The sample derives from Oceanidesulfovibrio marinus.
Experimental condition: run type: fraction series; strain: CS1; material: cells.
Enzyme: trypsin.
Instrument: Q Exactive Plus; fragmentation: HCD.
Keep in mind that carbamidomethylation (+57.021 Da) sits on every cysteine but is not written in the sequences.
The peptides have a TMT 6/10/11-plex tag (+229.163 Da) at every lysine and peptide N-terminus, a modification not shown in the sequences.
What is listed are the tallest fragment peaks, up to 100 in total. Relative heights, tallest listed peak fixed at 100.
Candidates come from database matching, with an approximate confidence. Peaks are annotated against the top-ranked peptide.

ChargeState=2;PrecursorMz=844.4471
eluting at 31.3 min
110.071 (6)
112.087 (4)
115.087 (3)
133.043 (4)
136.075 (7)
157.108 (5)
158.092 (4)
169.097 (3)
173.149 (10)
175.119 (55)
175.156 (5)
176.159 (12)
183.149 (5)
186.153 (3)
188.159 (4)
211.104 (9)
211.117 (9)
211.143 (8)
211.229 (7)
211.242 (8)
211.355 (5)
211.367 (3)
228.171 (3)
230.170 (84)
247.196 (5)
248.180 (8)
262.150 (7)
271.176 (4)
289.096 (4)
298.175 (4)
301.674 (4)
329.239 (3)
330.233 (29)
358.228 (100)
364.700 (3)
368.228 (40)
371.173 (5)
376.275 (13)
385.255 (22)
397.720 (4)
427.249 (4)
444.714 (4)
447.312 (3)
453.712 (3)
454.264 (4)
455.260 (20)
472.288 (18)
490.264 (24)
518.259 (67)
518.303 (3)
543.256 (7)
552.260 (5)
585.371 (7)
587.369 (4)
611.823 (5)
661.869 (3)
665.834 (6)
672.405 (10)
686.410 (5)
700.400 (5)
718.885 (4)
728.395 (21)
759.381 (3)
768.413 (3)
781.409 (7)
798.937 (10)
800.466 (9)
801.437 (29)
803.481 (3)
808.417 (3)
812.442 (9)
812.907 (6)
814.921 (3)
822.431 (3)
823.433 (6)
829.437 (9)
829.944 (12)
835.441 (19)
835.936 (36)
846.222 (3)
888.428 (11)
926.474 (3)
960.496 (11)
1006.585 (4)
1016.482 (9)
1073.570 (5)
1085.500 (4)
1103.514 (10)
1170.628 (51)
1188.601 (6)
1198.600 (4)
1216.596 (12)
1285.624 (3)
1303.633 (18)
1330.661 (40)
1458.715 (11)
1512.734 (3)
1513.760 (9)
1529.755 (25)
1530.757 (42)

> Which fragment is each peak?
175.119 y1
385.255 y3
472.288 y4
585.371 y5
672.405 y6
800.466 y7
960.496 y8
1073.570 y9
1170.628 y10
1330.661 y11
665.834 y11++
358.228 b1
518.259 b2
728.395 b4
888.428 b5
1016.482 b6
1103.514 b7
1216.596 b8
1303.633 b9
1513.760 b11
157.108 y1-H2O
158.092 y1-NH3
271.176 y2-NH3
368.228 y3-NH3
455.260 y4-NH3
1085.500 b7-H2O
1198.600 b8-H2O
1285.624 b9-H2O
330.233 a1
490.264 a2
700.400 a4
1188.601 a8
835.441 precursor-H2O++
835.936 precursor-NH3++
183.149 int. PI-CO
211.143 int. PI
289.096 int. CQ
298.175 int. ISP
371.173 int. CPI
112.087 imm(R-NH3)
133.043 imm(C(cam))
230.170 tag ion

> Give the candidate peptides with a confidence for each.
QCPICQSISPLR
Posterior probability: 0.99